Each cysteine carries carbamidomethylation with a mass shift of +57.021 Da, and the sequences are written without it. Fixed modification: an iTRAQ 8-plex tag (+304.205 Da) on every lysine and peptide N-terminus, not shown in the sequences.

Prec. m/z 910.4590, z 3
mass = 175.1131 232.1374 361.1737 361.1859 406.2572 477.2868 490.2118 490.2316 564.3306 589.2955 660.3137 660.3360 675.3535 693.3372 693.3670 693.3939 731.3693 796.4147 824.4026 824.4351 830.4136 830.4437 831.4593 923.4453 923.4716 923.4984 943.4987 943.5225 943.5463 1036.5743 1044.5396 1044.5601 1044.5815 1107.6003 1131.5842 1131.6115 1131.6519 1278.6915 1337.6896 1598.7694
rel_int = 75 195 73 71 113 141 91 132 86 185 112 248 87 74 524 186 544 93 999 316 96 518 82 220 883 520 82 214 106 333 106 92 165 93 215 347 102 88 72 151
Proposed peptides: {"TASEMVLADDNFSTIVAAVEEGR": "secure, 99%"}
Mods: only the fixed ones | Cleavages seen: 18 of 22 | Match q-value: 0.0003 | Precursor neutral mass: 2728.355 Da | Stretches of unproven order: A2-S3, D9-N11, G22-R23
Labelled peaks: 824.4026 b5, 923.4716 b6, 731.3693 y7, 693.3670 b4, 830.4437 y8, 1131.6115 y11, 1036.5743 b7, 660.3360 y6, 943.5225 y9, 232.1374 y2, 589.2955 y5, 1598.7694 b12, 490.2316 y4, 406.2572 b1, 1107.6003 b8, 796.4147 a5, 1044.5601 y10, 1278.6915 y12, 675.3535 b4-H2O, 564.3306 b3, 361.1859 y3

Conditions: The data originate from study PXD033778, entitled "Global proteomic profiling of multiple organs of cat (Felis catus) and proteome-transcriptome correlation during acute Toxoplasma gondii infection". Derived from Felis catus. Experimental condition: time: 7 days post-infection. Protease for the digest: trypsin. What were the spectra measured on? TripleTOF 5600.